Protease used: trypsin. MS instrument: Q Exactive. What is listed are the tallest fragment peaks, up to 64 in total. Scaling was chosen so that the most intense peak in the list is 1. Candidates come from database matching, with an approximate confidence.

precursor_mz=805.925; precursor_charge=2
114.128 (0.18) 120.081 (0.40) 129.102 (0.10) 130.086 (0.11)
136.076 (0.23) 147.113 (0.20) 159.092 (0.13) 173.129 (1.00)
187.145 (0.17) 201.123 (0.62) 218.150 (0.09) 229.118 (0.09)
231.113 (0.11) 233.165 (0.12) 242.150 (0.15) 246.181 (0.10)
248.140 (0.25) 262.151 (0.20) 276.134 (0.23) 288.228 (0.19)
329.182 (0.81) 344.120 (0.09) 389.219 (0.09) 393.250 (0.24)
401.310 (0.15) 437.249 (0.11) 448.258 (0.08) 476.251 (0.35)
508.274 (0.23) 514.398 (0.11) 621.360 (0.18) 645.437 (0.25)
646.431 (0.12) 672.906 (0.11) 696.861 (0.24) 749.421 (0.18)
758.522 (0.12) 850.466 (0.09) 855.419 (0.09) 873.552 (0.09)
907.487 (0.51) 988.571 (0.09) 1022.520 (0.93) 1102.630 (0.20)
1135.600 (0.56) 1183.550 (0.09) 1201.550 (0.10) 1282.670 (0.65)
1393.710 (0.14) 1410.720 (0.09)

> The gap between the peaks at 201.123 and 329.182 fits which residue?
Delta = 128.059; match: glutamine (Q) (residue mass 128.059).

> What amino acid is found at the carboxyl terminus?
Lysine (K).

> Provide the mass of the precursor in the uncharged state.
The calculation (m/z − 1.00728) × 2 returns 1609.835 Da.

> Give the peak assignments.
y1 +K 147.113 | y2 +V 246.181 | y3 +F 393.250 | y4 +D 508.274 | y5 +L 621.360 | y6 +Q 749.421 | y7 +T 850.466 | y8 +G 907.487 | y9 +D 1022.520 | y10 +L 1135.600 | y11 +F 1282.670 | y12 +Q 1410.720 | b2 +SL 201.123 | b3 +Q 329.182 | b4 +F 476.251 | y1-H2O 129.102 | y1-NH3 130.086 | y12-NH3 1393.710 | y12-H2O²⁺ 696.861 | a2 173.129 | a4 448.258 | int LD 229.118 | int LQ 242.150 | int QF-CO 248.140 | int QF 276.134 | int LQF 389.219 | imm(F) 120.081

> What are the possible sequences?
- SLQFLDGTQLDFVK (confidence 0.99)

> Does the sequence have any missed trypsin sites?
None.

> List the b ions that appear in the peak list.
b2, b3 and b4.